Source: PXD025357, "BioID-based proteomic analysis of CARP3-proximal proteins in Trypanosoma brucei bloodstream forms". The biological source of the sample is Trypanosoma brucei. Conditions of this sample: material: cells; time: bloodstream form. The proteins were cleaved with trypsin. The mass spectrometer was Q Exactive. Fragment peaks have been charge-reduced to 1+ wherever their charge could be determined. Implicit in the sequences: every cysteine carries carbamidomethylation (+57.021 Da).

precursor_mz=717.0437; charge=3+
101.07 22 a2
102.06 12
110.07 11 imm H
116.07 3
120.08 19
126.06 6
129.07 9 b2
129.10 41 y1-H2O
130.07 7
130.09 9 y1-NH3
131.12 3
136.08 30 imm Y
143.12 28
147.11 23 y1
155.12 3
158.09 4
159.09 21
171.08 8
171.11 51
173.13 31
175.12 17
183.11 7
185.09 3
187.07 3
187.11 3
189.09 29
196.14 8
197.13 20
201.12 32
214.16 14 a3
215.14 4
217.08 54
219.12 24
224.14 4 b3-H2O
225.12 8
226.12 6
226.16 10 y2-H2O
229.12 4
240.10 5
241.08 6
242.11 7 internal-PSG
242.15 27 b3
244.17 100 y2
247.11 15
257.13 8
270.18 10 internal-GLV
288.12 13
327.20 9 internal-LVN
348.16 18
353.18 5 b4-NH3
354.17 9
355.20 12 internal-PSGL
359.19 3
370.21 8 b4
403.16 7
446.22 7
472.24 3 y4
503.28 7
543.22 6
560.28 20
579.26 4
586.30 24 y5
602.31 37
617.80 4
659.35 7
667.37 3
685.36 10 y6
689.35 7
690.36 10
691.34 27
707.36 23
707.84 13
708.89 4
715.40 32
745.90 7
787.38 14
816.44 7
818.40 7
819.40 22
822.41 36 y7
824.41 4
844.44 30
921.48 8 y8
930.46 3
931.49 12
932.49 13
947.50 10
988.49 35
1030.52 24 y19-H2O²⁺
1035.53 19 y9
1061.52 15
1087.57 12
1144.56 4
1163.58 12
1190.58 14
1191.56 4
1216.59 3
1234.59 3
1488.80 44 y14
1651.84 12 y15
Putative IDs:
* AGLQQYPSGLVNVHVNNNPK (prob. 99%)
Modified residues: none
Chemical formula: C94H149N29O29
Theoretical neutral mass: 2148.1076 Da
Error: +0.8 ppm
Bond coverage: 13 of 19
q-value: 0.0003
Source protein: Protein kinase, putative (Tb11.01.4230, Q382U0)
Organism: Trypanosoma brucei
Precursor neutral mass: 2148.109 Da
Residues the ladder does not order: A1-G2, P7-V11